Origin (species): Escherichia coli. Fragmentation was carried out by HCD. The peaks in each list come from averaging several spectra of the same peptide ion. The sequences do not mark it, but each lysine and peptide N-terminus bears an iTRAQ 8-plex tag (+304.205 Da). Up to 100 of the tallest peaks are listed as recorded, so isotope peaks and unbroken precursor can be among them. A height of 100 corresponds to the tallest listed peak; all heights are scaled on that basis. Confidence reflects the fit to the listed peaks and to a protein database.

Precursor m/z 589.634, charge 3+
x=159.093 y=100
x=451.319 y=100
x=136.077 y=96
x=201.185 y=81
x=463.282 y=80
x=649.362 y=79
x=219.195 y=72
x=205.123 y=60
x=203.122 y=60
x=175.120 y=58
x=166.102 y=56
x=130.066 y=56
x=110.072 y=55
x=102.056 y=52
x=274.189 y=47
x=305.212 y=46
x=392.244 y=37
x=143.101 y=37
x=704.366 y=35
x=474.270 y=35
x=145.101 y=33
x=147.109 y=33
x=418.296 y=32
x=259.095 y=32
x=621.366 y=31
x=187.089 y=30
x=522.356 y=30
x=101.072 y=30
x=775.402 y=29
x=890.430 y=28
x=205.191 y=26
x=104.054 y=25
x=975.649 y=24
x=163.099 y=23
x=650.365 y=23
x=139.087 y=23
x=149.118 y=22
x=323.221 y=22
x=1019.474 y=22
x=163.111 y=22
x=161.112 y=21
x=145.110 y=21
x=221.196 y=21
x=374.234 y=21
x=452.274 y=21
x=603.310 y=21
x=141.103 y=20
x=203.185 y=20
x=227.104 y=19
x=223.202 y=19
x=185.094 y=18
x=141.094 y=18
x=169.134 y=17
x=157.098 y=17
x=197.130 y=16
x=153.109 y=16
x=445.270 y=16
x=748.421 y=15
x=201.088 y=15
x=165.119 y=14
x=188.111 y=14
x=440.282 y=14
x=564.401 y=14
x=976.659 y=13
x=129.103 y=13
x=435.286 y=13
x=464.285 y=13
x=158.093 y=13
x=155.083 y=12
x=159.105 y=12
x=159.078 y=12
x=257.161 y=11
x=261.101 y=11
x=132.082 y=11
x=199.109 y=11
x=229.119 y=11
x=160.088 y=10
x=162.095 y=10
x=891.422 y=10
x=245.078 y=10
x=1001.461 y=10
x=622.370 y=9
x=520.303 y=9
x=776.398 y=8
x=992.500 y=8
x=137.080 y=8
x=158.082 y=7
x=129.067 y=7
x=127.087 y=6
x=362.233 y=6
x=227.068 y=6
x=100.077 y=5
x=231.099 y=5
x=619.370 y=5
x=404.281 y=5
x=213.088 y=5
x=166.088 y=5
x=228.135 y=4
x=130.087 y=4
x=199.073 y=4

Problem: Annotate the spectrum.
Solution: 102.056: imm. E; 158.093: y1-NH3; 159.093: imm. W; 175.120: y1; 229.119: y4-NH3 2+; 257.161: y2-NH3; 274.189: y2; 305.212: tag ion; 392.244: b1; 435.286: a2; 445.270: b2-H2O; 463.282: b2; 464.285: b2 13C; 474.270: y4; 603.310: y5; 621.366: a3; 622.370: a3 13C; 649.362: b3; 650.365: b3 13C; 704.366: y6; 748.421: b4; 775.402: y7; 776.398: y7 13C; 890.430: y8; 891.422: y8 13C; 992.500: b6; 1001.461: y9-H2O; 1019.474: y9

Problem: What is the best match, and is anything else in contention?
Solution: SAWVEDATEAEVR [0.99]

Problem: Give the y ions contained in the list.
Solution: y1, y2, y4, y5, y6, y7, y8 and y9.